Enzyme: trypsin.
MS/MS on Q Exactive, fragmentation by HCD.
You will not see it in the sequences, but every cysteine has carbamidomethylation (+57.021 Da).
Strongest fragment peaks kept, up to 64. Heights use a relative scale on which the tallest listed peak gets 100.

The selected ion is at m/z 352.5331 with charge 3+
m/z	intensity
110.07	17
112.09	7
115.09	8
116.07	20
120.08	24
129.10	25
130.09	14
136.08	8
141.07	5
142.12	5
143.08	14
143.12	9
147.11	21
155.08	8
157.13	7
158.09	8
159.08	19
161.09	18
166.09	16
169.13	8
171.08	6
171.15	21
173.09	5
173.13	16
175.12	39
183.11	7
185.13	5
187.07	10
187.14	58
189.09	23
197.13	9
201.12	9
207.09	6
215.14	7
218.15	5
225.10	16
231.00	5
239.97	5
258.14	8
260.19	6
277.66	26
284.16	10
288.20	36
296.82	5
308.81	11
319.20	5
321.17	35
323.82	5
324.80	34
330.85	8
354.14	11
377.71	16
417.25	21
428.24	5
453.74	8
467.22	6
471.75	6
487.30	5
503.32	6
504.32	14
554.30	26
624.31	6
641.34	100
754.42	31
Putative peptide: ISTISHELR [0.99]
Mods: none
Molecular formula: C45H78N14O15
Calculated mass: 1054.5771 Da
Share of listed intensity explained: 60%
Backbone bonds with an ion: 8 of 8
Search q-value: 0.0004
Specificity: one end was not made by the enzyme
Interpreted peaks: 110.07: immonium H, 112.09: immonium R-NH3, 158.09: y1-NH3, 161.09: ST-CO internal, 171.08: ST-H2O internal, 173.13: a2, 175.12: y1, 183.11: b2-H2O, 187.14: TI-CO internal, 189.09: ST internal, 197.13: TI-H2O internal, 201.12: b2, 207.09: SH-H2O internal, 215.14: TI internal, 225.10: SH internal, 277.66: y4++, 284.16: b3-H2O, 288.20: y2, 321.17: y5++, 354.14: SHE internal, 377.71: y6++, 417.25: y3, 428.24: y7++, 467.22: ISHE internal, 471.75: y8++, 554.30: y4, 624.31: y5-NH3, 641.34: y5, 754.42: y6